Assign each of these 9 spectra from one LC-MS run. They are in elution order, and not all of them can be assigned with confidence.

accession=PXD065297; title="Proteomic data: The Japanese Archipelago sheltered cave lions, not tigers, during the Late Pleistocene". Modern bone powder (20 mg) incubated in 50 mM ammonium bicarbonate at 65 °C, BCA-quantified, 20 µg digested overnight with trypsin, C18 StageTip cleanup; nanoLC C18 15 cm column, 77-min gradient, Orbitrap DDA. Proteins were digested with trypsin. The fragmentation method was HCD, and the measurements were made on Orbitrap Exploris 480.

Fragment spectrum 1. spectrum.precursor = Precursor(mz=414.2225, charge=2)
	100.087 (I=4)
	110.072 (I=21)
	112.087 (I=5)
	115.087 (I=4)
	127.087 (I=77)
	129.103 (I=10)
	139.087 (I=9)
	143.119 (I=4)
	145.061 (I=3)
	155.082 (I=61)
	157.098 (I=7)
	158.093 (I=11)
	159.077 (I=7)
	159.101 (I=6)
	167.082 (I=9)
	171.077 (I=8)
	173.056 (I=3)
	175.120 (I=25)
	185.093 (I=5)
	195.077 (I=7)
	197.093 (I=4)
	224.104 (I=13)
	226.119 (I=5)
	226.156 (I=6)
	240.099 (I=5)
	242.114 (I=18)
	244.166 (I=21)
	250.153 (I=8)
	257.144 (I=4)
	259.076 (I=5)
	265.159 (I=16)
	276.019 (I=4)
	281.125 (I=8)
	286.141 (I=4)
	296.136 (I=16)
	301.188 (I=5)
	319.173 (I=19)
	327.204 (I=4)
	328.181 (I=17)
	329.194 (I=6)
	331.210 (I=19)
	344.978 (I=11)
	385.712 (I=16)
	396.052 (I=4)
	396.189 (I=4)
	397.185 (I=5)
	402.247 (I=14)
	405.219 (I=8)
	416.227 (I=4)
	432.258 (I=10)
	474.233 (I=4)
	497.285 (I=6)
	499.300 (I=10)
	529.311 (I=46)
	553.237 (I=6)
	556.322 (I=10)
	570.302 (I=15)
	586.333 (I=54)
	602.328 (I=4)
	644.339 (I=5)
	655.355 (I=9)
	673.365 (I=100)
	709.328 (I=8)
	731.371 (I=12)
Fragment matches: 175.120 -> y1 +R; 319.173 -> y3 +GS; 432.258 -> y4 +I; 529.311 -> y5 +P; 265.159 -> y5²⁺; 586.333 -> y6 +G; 673.365 -> y7 +S; 385.712 -> y8²⁺ +P; 155.082 -> b2 +GP; 242.114 -> b3 +S; 396.189 -> b5 +GP; 158.093 -> y1-NH3; 655.355 -> y7-H2O; 328.181 -> y7-H2O²⁺; 224.104 -> b3-H2O; 281.125 -> b4-H2O; 127.087 -> a2; 405.219 -> prec-H2O²⁺; 145.061 -> internal-SG; 157.098 -> internal-PS-CO; 167.082 -> internal-PS-H2O; 185.093 -> internal-PS; 112.087 -> Imm-R-NH3
Peptide: GPSGPIGSR - 99%

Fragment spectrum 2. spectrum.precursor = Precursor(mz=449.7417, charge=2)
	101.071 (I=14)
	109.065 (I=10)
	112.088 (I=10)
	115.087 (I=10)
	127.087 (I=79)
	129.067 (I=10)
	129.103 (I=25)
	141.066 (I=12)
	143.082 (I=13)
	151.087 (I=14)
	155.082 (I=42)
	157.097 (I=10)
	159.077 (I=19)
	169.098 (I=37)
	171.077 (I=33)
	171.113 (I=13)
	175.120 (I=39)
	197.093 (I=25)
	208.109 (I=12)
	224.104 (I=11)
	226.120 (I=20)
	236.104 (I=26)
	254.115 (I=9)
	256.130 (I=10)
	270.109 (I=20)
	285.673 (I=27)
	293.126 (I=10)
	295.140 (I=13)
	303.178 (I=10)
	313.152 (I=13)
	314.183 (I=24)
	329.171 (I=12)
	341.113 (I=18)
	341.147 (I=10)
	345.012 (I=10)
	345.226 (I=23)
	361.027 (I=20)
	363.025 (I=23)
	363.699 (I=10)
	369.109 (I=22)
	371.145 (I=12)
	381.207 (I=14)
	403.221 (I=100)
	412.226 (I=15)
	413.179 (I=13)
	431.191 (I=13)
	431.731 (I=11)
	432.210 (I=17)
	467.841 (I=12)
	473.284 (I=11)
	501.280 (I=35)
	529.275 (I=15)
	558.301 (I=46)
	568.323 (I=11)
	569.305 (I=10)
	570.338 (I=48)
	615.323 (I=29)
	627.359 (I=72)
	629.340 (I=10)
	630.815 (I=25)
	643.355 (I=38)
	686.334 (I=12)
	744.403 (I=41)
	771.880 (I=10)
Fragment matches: 175.120 -> y1 +R; 345.226 -> y3 +GI; 473.284 -> y4 +Q; 643.355 -> y6 +GP[+15.9949]; 744.403 -> y7 +T; 155.082 -> b2 +GP; 256.130 -> b3 +T; 313.152 -> b4 +G; 569.305 -> y5-NH3; 363.699 -> y7-H2O²⁺; 412.226 -> y8-H2O²⁺; 295.140 -> b4-H2O; 127.087 -> a2; 101.071 -> Imm-Q; 112.088 -> Imm-R-NH3
Peptide: GPTGP[+15.9949]QGIR - 35% or GP[+15.9949]TGPQGIR - 5%
The peaks do not settle the modification site.

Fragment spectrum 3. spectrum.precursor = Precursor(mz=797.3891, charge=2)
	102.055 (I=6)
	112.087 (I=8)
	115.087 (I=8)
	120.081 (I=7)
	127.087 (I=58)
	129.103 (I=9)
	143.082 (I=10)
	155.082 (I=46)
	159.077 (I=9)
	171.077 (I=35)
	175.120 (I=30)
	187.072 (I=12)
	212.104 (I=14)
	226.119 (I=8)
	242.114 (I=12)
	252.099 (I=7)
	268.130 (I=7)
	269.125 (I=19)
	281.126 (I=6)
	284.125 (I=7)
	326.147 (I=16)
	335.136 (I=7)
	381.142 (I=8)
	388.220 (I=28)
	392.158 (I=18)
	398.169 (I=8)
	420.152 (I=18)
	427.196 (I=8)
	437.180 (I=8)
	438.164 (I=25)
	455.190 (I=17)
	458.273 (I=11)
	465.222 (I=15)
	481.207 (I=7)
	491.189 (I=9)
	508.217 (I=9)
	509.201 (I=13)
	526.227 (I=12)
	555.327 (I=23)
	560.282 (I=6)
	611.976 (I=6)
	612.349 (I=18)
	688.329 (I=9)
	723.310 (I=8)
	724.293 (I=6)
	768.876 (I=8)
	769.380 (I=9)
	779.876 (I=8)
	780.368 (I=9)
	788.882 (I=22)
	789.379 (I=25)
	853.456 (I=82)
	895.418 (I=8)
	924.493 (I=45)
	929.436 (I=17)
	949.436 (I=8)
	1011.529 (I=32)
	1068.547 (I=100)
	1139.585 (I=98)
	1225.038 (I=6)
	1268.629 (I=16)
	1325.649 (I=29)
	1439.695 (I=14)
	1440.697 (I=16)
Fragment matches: 175.120 -> y1 +R; 458.273 -> y4 +P[+15.9949]GL; 555.327 -> y5 +P; 612.349 -> y6 +G; 853.456 -> y9 +GPS; 924.493 -> y10 +A; 1011.529 -> y11 +S; 1068.547 -> y12 +G; 1139.585 -> y13 +A; 1268.629 -> y14 +E; 1325.649 -> y15 +G; 1439.695 -> y16 +N; 768.876 -> y17²⁺ +P; 155.082 -> b2 +GP; 269.125 -> b3 +N; 326.147 -> b4 +G; 455.190 -> b5 +E; 526.227 -> b6 +A; 252.099 -> b3-NH3; 437.180 -> b5-H2O; 438.164 -> b5-NH3; 508.217 -> b6-H2O; 509.201 -> b6-NH3; 723.310 -> b9-H2O; 724.293 -> b9-NH3; 127.087 -> a2; 427.196 -> a5; 143.082 -> internal-P[+15.9949]G-CO; 159.077 -> internal-SA; 171.077 -> internal-P[+15.9949]G; 187.072 -> internal-GE; 212.104 -> internal-PN; 226.119 -> internal-AGP; 242.114 -> internal-GPS; 268.130 -> internal-GPP[+15.9949]; 398.169 -> internal-PNGE; 102.055 -> Imm-E; 112.087 -> Imm-R-NH3; 769.380 -> y17²⁺ iso1; 1440.697 -> y16 iso1
Peptide: GPNGEAGSAGPSGPP[+15.9949]GLR - 70%

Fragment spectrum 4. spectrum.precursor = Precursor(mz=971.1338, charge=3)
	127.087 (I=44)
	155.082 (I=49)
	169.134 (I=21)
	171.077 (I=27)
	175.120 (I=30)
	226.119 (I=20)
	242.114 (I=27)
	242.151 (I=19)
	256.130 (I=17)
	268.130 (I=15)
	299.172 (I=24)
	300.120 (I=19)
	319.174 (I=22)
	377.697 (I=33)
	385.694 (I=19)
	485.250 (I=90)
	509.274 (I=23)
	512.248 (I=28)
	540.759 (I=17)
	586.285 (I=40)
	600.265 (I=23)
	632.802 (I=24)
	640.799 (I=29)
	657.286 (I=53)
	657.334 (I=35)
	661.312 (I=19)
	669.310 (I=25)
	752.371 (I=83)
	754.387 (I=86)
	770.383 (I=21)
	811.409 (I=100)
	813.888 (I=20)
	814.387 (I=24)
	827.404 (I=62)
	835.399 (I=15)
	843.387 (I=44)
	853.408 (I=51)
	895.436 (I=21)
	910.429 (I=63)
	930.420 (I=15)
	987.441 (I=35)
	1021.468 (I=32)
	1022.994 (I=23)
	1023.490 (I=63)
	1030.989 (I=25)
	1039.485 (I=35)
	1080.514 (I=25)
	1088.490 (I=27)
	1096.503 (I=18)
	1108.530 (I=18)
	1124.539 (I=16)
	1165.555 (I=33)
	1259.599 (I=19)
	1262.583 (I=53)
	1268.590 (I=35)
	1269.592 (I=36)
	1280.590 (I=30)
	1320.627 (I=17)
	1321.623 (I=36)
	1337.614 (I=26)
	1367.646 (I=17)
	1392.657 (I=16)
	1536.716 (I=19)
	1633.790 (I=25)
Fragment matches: -
Peptide: no reliable match

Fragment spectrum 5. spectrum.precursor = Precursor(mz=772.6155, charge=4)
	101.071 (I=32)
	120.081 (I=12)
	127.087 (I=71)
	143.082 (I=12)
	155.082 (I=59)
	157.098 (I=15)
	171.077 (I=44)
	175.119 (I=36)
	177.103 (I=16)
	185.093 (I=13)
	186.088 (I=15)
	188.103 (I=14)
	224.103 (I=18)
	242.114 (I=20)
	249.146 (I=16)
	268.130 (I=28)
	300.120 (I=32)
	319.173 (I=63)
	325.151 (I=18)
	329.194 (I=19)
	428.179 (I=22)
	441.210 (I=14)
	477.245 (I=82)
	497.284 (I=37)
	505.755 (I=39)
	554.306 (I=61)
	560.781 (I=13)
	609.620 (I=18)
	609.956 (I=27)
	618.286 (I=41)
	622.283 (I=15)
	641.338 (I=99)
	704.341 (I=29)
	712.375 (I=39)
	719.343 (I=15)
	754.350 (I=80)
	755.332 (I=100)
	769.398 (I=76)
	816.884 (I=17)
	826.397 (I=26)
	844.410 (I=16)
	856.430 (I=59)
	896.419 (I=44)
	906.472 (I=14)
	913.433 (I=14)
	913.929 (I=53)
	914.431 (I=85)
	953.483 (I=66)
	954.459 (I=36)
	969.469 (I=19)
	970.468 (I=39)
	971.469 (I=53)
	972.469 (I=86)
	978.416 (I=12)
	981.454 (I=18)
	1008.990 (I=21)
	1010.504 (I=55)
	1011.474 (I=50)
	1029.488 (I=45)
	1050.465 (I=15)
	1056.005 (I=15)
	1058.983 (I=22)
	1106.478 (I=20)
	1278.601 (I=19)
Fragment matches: 175.119 -> y1 +R; 329.194 -> y3 +GP; 497.284 -> y5 +PA; 249.146 -> y5²⁺; 554.306 -> y6 +G; 641.338 -> y7 +S; 712.375 -> y8 +A; 769.398 -> y9 +G; 856.430 -> y10 +S; 953.483 -> y11 +P; 477.245 -> y11²⁺; 1010.504 -> y12 +G; 505.755 -> y12²⁺; 719.343 -> y16²⁺; 896.419 -> y20²⁺; 981.454 -> y22²⁺ +P[+15.9949]G; 560.781 -> y13-H2O²⁺; 754.350 -> y17-NH3²⁺; 1278.601 -> b13-H2O; 816.884 -> b17-H2O²⁺; 1058.983 -> b22-H2O²⁺; 127.087 -> internal-GP-CO; 143.082 -> internal-GP[+15.9949]-CO; 155.082 -> internal-GP; 157.098 -> internal-PS-CO; 171.077 -> internal-GP[+15.9949]; 185.093 -> internal-PS; 186.088 -> internal-QG; 224.103 -> internal-GPS-H2O; 242.114 -> internal-GPS; 268.130 -> internal-P[+15.9949]GP; 300.120 -> internal-P[+15.9949]GE; 325.151 -> internal-GPP[+15.9949]G; 428.179 -> internal-P[+15.9949]GEQ; 101.071 -> Imm-Q; 120.081 -> Imm-F
Peptide: GH[+15.9949]RGFSGLQGP[+15.9949]P[+15.9949]GPP[+15.9949]GSP[+15.9949]GEQGPSGASGPAGPR - 20% or GHRGFSGLQGP[+15.9949]P[+15.9949]GP[+15.9949]P[+15.9949]GSP[+15.9949]GEQGPSGASGPAGPR - 10%
The peaks do not settle the modification site.

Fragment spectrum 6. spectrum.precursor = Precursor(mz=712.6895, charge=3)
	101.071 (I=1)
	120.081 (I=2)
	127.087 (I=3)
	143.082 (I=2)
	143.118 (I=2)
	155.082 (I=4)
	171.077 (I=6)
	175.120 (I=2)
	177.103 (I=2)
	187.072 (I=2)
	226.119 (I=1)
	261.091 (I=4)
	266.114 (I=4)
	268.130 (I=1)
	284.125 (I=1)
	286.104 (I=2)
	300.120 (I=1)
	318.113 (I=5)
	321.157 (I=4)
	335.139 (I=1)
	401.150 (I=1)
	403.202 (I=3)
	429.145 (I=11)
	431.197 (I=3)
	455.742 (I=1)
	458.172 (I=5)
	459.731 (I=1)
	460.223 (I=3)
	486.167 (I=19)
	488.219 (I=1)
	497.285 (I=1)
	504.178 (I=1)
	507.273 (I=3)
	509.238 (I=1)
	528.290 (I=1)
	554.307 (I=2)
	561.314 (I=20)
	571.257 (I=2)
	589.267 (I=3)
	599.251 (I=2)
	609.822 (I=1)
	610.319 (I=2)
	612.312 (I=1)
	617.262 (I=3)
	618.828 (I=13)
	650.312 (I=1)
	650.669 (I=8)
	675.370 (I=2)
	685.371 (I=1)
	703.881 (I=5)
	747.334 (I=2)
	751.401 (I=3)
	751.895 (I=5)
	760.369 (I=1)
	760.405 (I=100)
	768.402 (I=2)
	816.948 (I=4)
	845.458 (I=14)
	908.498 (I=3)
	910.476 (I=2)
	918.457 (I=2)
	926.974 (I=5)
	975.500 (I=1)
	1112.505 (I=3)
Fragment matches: 175.120 -> y1 +R; 528.290 -> y6; 908.498 -> y10; 561.314 -> y12²⁺ +GR; 618.828 -> y13²⁺ +D; 675.370 -> y14²⁺ +I; 703.881 -> y15²⁺ +G; 760.405 -> y16²⁺ +P[+15.9949]; 816.948 -> y17²⁺ +L; 845.458 -> y18²⁺ +G; 975.500 -> y20²⁺ +P[+15.9949]M[+15.9949]; 650.669 -> y20³⁺; 187.072 -> b2 +EG; 300.120 -> b3 +P[+15.9949]; 504.178 -> b5 +M[+15.9949]G; 617.262 -> b6 +L; 609.822 -> y13-H2O²⁺; 610.319 -> y13-NH3²⁺; 751.401 -> y16-H2O²⁺; 751.895 -> y16-NH3²⁺; 429.145 -> b4-H2O; 486.167 -> b5-H2O; 599.251 -> b6-H2O; 589.267 -> a6; 127.087 -> internal-GP-CO; 143.082 -> internal-GP[+15.9949]-CO; 155.082 -> internal-GP; 171.077 -> internal-GP[+15.9949]; 226.119 -> internal-GPA; 261.091 -> internal-P[+15.9949]M[+15.9949]; 268.130 -> internal-P[+15.9949]GP; 318.113 -> internal-GP[+15.9949]M[+15.9949]; 431.197 -> internal-P[+15.9949]M[+15.9949]GL; 612.312 -> internal-P[+15.9949]GIDGR
Peptide: EGP[+15.9949]M[+15.9949]GLP[+15.9949]GIDGRP[+15.9949]GPIGPAGAR - 70%

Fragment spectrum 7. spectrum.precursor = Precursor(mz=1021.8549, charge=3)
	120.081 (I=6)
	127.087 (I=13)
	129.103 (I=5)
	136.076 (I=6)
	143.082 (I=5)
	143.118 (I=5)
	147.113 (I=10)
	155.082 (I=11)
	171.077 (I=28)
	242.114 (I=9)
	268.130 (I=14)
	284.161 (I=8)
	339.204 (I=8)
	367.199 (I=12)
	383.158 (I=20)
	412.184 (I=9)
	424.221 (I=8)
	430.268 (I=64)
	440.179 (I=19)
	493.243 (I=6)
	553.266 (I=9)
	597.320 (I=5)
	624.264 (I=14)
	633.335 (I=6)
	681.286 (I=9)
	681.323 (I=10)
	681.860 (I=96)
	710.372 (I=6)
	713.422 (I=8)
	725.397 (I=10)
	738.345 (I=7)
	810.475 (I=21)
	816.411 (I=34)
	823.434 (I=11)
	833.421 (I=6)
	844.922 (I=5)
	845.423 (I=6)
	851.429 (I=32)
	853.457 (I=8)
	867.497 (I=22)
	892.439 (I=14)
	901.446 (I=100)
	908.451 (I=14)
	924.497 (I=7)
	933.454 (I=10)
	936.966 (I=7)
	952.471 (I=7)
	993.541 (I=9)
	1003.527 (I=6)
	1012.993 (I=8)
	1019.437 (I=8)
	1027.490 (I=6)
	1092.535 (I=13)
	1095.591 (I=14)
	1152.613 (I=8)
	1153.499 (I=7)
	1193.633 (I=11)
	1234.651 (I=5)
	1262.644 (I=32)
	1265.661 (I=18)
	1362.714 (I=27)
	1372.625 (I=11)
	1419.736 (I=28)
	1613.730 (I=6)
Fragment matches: 147.113 -> y1 +K; 430.268 -> y4 +P[+15.9949]GL; 713.422 -> y7 +P[+15.9949]GL; 810.475 -> y8 +P; 867.497 -> y9 +G; 1095.591 -> y11 +PM; 1152.613 -> y12 +G; 1265.661 -> y13 +P[+15.9949]; 633.335 -> y13²⁺; 1362.714 -> y14 +P; 681.860 -> y14²⁺; 1419.736 -> y15 +G; 710.372 -> y15²⁺; 816.411 -> y17²⁺ +PD; 844.922 -> y18²⁺ +G; 901.446 -> y19²⁺ +P[+15.9949]; 936.966 -> y20²⁺ +A; 284.161 -> b3 +GIP[+15.9949]; 851.429 -> b9; 908.451 -> b10 +G; 1262.644 -> b14; 129.103 -> y1-H2O; 892.439 -> y19-H2O²⁺; 1012.993 -> y22-H2O²⁺; 833.421 -> b9-H2O; 1003.527 -> b11-H2O; 143.118 -> a2; 823.434 -> a9; 1234.651 -> a14; 127.087 -> internal-GP-CO; 143.082 -> internal-P[+15.9949]G-CO; 155.082 -> internal-GP; 171.077 -> internal-P[+15.9949]G; 242.114 -> internal-P[+15.9949]GA; 268.130 -> internal-P[+15.9949]GP; 367.199 -> internal-P[+15.9949]GPV; 383.158 -> internal-P[+15.9949]GPD; 412.184 -> internal-P[+15.9949]GAP[+15.9949]G; 424.221 -> internal-P[+15.9949]GPVG; 440.179 -> internal-P[+15.9949]GPDG; 553.266 -> internal-P[+15.9949]GPVGE; 845.423 -> y18²⁺ iso1
Peptide: GIP[+15.9949]GPVGEQGLP[+15.9949]GAP[+15.9949]GPDGPP[+15.9949]GPMGPP[+15.9949]GLP[+15.9949]GLK - 35%

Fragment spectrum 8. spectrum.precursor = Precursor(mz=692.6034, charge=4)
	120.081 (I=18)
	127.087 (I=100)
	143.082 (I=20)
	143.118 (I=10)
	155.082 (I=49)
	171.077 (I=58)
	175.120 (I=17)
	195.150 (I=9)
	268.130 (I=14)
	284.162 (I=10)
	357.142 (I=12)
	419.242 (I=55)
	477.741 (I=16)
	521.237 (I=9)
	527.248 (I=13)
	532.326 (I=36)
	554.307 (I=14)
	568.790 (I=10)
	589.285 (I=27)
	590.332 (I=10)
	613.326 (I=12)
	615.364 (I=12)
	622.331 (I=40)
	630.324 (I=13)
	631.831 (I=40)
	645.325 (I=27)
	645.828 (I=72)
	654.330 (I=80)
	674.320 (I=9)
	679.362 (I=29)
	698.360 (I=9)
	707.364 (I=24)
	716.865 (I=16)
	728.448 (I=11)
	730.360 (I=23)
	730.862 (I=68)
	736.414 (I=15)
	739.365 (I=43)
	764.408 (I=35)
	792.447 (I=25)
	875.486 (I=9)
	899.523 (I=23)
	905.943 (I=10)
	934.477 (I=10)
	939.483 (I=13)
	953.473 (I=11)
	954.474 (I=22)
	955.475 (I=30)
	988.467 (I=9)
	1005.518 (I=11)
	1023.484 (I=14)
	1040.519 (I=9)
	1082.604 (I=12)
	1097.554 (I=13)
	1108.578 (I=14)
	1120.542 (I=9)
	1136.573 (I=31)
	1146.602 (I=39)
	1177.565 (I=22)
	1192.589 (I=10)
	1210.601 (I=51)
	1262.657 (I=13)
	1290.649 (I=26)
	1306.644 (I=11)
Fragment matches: -
Peptide: no reliable match

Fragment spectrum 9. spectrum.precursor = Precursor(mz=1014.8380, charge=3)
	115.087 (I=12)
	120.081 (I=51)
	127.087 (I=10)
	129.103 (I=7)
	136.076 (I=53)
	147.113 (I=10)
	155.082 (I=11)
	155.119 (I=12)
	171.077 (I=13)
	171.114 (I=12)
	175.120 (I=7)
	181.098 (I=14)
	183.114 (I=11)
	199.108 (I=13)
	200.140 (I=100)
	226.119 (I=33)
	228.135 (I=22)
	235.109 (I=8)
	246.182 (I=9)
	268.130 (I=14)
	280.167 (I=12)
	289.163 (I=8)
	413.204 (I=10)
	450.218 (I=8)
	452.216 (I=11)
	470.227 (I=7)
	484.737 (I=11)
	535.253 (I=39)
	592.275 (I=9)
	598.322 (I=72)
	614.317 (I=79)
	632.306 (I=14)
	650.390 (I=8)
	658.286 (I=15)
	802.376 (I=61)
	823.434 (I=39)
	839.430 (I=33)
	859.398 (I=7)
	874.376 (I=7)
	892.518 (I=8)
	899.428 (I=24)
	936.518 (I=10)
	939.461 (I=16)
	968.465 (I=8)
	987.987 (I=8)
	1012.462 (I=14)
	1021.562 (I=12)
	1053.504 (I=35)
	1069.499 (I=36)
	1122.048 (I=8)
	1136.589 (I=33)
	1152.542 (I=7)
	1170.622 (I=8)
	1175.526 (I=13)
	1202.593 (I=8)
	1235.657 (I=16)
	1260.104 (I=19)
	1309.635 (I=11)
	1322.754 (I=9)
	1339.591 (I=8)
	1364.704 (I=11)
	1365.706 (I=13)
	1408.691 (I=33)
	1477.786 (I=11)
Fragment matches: 147.113 -> y1 +K; 246.182 -> y2 +V; 650.390 -> y5 +KFE; 892.518 -> y7 +LE; 1021.562 -> y8 +E; 1136.589 -> y9 +N[+0.9840]; 1235.657 -> y10 +V; 1364.704 -> y11 +E; 1477.786 -> y12 +L; 228.135 -> b2 +NI; 129.103 -> y1-H2O; 200.140 -> a2; 120.081 -> Imm-F; 136.076 -> Imm-Y; 1365.706 -> y11 iso1
Peptide: NIPTVNENLEN[+0.9840]YYLEVN[+0.9840]ELEKFEVK - 35% or NIPTVNEN[+0.9840]LENYYLEVN[+0.9840]ELEKFEVK - 30% or NIPTVN[+0.9840]ENLENYYLEVN[+0.9840]ELEKFEVK - 15% or NIPTVNENLENYYLEVN[+0.9840]ELEKFEVK picked at isotope +1 - 5%
Source protein: Lumican (LUM, A0A8C8WNA7)